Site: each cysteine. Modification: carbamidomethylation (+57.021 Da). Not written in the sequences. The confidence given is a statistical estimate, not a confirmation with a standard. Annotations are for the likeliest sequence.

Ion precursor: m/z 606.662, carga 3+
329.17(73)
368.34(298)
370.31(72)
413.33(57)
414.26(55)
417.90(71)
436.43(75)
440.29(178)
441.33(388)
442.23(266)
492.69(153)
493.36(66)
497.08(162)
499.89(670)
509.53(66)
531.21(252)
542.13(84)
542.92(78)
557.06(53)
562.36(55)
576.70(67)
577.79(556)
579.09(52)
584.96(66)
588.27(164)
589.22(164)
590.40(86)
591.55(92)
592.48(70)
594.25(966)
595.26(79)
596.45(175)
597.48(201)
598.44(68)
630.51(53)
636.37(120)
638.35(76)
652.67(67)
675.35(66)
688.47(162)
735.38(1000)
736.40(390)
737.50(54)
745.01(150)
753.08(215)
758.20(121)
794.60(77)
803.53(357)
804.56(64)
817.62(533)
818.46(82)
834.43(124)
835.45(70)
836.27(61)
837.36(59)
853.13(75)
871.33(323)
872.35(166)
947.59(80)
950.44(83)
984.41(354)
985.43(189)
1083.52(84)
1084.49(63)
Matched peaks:
ion	m/z
y6++	368.34
b9++	492.69
y9++	531.21
b10++	542.13
y15+++	577.79
y10++	596.45
y5	638.35
y12++	688.47
y6	735.38
y6 isotope	736.40
y13++	753.08
b7	758.20
y14++	817.62
y7	834.43
y7 isotope	835.45
b8	871.33
b8 isotope	872.35
y8	947.59
b9	984.41
b9 isotope	985.43
b10	1083.52
b10 isotope	1084.49
Shortlist:
1. SPEEALMILVPEAYKK (99%)
Elemental formula: C83H136N18O25S
Bond coverage: 10 of 15
Taxon: Ceratopteris richardii

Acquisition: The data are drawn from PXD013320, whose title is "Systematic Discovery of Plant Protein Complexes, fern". Derived from Ceratopteris richardii. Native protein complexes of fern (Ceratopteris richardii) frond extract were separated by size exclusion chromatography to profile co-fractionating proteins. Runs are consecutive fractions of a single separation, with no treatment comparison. Proteins were cut into peptides with trypsin. The peptides were measured on Orbitrap Fusion. Fragments were measured at unit resolution, so match them within 0.5 m/z.